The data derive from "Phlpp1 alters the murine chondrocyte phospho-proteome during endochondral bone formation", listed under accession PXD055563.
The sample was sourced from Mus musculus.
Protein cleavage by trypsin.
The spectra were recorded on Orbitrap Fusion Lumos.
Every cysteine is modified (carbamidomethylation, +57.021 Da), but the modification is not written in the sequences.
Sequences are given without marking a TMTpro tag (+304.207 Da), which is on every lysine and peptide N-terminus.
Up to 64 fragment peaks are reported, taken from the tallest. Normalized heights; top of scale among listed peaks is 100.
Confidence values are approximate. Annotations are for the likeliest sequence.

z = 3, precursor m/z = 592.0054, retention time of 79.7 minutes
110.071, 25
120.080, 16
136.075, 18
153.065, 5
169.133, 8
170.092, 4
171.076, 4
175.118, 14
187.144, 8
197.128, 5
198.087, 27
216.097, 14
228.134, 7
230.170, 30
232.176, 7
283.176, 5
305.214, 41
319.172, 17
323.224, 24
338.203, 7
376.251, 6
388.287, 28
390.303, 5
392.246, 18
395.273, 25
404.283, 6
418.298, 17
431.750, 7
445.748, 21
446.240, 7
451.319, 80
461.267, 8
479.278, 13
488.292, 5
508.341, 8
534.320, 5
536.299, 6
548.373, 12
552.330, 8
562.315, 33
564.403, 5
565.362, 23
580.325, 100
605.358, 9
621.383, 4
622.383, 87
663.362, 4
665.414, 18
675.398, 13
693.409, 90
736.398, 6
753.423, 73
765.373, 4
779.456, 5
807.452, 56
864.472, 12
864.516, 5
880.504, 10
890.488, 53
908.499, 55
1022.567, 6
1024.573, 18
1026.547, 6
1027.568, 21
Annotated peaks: y1 at 451.319 | y2 at 565.362 | y3 at 622.383 | y4 at 753.423 | b1 at 392.246 | b2 at 479.278 | b3 at 580.325 | b4 at 693.409 | b5 at 807.452 | b6 at 908.499 | y3-NH3 at 605.358 | y4-NH3 at 736.398 | b2-H2O at 461.267 | b3-H2O at 562.315 | b4-H2O at 675.398 | b6-H2O at 890.488 | a3 at 552.330 | a4 at 665.414 | a5 at 779.456 | a6 at 880.504 | internal NT-H2O at 198.087 | internal NT at 216.097 | internal IN at 228.134 | tag ion at 305.214
Hits: {"SSTINTIMGNK": "99%"}
Elemental formula: C63[13C]14H134N16[15N]4O24S
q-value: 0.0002
From protein: Large subunit GTPase 1 homolog (Lsg1, Q3UM18)
Location: 386-396
Organism: Mus musculus